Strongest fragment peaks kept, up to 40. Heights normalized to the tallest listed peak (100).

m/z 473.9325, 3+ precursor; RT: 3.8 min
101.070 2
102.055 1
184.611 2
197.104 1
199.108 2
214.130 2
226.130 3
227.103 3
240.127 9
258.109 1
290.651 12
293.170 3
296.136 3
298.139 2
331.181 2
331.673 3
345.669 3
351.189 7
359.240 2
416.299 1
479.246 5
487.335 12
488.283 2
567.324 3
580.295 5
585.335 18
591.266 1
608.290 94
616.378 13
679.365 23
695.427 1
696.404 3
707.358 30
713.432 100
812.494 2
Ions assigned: 416.299 = y3 +LRK, 487.335 = y4 +A, 616.378 = y5 +E, 713.432 = y6 +P, 812.494 = y7 +V, 214.130 = b2 +GR, 351.189 = b3 +H, 479.246 = b4 +Q, 240.127 = b4++, 608.290 = b5 +E, 707.358 = b6 +V, 695.427 = y6-H2O, 696.404 = y6-NH3, 197.104 = b2-NH3, 591.266 = b5-NH3, 296.136 = b5-NH3++, 345.669 = b6-NH3++, 580.295 = a5, 679.365 = a6, 199.108 = int. PE-CO, 227.103 = int. PE, 258.109 = int. QE, 298.139 = int. PEA, 567.324 = int. PEALR, 101.070 = Imm-Q, 102.055 = Imm-E
Best match: GRHQEVPEALRK
How sure: 99%
Close rivals: -
Calculated monoisotopic mass: 1418.7742 Da
Precursor mass error: +1.0 ppm
Intensity explained: 88%
Protein: Uncharacterized protein (SMACR_05977, A0A8S8ZUR8)
Residues: 178-189
Observed mass: 1418.776 Da
Order not fixed by the main ion series: G1-R2, L10-K12

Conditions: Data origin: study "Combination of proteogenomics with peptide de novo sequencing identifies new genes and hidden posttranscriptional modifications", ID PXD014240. This sample is of Sordaria macrospora origin. Sample details: strain: R19027 (wild type); genotype: wild type; genome: PRJNA391581; material: mycelium; time: 7 days; medium: BMM liquid medium; method: trypsin digestion, pH 8. Enzyme: trypsin.